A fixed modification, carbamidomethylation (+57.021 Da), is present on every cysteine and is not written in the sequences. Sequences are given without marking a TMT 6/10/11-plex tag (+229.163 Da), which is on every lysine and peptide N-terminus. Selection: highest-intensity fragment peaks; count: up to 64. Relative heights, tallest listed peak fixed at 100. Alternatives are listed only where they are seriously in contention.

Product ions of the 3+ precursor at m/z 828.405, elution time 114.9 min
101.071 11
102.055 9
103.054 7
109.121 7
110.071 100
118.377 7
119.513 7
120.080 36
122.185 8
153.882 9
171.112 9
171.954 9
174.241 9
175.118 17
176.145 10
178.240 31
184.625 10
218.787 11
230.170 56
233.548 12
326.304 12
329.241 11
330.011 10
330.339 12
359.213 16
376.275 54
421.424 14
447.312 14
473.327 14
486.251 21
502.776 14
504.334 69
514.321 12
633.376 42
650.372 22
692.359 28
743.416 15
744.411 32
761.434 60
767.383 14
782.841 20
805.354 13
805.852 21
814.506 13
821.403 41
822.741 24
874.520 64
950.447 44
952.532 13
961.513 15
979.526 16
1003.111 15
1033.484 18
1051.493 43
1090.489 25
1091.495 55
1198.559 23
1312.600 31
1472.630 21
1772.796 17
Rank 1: EFWEETFNCHLQEGAK (0.99)
Mods: only the fixed ones
Chemical formula: C106[13C]8H165N25[15N]2O33S
Calculated mass: 2482.1993 Da
Bond coverage: 14 of 15
Labelled peaks: y1 at 376.275 | y2 at 447.312 | y3 at 504.334 | y4 at 633.376 | y5 at 761.434 | y6 at 874.520 | y11^2 at 767.383 | b1 at 359.213 | b3 at 692.359 | b4 at 821.403 | b5 at 950.447 | b6 at 1051.493 | b7 at 1198.559 | b8 at 1312.600 | b9 at 1472.630 | b10^2 at 805.354 | y5-H2O at 743.416 | y5-NH3 at 744.411 | b6-H2O at 1033.484 | immonium Q at 101.071 | immonium E at 102.055 | immonium H at 110.071 | immonium F at 120.080 | whole tag at 230.170 | b10^2 M+1 at 805.852

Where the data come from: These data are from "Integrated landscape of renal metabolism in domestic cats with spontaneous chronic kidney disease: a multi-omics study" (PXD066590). The sample under study is from Felis catus. Conditions of this sample: material: kidney medulla. Protease used: trypsin. The instrument used was Orbitrap Fusion Lumos.